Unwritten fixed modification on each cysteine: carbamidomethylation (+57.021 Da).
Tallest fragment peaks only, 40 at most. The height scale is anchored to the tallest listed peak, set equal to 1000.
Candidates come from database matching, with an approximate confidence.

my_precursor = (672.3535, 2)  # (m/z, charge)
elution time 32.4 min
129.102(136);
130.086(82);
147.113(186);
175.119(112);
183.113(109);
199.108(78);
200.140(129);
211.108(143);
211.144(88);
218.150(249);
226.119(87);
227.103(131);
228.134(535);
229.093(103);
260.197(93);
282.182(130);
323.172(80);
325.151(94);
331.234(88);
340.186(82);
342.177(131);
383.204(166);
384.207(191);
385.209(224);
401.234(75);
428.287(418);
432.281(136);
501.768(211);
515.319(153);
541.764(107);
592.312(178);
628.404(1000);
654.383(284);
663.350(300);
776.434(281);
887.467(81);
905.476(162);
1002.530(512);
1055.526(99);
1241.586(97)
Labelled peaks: 147.113 -> y1; 218.150 -> y2; 331.234 -> y3; 432.281 -> y4; 592.312 -> y5; 663.350 -> y6; 776.434 -> y7; 905.476 -> y8; 1002.530 -> y9; 501.768 -> y9++; 228.134 -> b2; 342.177 -> b3; 129.102 -> y1-H2O; 130.086 -> y1-NH3; 323.172 -> y6-H2O++; 887.467 -> y8-H2O; 211.108 -> b2-NH3; 325.151 -> b3-NH3; 200.140 -> a2; 199.108 -> internal-PE-CO; 227.103 -> internal-PE; 229.093 -> internal-NN; 340.186 -> internal-PEL
ID: LNNPELACTLAK [99%]
Modified residues: only the fixed ones | Share of listed intensity explained: 54% | Protein match: 14-3-3 protein theta (YWHAQ, P27348) | Organism: Homo sapiens

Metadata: Species: Homo sapiens. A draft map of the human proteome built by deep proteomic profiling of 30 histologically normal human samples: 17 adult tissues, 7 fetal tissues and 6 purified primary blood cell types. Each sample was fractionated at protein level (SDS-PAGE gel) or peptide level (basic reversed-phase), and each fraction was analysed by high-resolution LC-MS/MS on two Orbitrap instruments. Sample details: clinical group: histologically normal; time: adult; material: monocytes; extract: basic reversed-phase peptide fractionation; method: basic reversed-phase fractionation, LTQ Orbitrap Elite; fraction: 07. Fragmentation used: HCD.